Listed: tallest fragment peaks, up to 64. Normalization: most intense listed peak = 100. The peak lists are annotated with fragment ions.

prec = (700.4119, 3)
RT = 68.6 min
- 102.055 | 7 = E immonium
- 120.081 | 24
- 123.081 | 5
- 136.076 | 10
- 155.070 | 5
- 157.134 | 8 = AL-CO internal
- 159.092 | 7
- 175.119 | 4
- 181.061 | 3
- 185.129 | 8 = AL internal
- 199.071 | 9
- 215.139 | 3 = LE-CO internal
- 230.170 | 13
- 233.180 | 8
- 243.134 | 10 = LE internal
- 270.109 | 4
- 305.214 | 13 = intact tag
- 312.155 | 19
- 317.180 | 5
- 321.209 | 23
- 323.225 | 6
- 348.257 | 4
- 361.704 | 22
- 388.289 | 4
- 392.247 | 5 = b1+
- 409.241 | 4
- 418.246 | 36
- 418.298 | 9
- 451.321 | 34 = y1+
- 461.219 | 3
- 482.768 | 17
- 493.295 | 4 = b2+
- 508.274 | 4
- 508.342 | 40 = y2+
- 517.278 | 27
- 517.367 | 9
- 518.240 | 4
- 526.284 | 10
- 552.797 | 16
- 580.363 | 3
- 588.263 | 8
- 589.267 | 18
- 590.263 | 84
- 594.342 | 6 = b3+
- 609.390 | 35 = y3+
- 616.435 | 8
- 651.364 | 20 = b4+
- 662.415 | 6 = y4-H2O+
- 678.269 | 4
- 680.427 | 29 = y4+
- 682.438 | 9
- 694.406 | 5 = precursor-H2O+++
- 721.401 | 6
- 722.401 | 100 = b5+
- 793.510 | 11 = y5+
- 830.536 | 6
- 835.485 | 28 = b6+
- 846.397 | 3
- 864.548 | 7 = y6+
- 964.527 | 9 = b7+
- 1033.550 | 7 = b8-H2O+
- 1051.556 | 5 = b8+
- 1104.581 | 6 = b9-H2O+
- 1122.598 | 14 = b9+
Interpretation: [TMTpro]-STTGALESAIAIATGK[TMTpro] (almost certain, 99%)
Formula: C79[13C]14H161N19[15N]4O30
Monoisotopic mass: 2098.2131 Da
Share of listed intensity explained: 47%
Bonds covered: 15 of 15
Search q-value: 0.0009
From protein: Pro-cathepsin H (CTSH, P09668)

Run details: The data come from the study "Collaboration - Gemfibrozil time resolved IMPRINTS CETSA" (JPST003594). This sample is of Homo sapiens origin. The proteins were cleaved with trypsin. Setup: Q Exactive, HCD.